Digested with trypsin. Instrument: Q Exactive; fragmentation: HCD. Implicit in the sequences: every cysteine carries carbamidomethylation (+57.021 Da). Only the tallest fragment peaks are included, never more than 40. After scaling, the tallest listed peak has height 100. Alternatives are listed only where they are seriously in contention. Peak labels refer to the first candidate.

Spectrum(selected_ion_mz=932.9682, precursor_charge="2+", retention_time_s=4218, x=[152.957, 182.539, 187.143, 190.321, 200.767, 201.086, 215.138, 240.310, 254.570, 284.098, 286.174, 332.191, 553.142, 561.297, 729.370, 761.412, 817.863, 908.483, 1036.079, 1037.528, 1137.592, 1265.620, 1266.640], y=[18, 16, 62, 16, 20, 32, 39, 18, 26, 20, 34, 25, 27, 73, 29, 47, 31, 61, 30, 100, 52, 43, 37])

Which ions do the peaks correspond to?
332.19	y3
561.30	y5
761.41	y7
908.48	y8
1037.53	y9
1265.62	y11
215.14	b2
286.17	b3
187.14	a2
201.09	int(AE)

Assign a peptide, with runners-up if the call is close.
1) TLAEGQEVEFTVTQGQK [99%]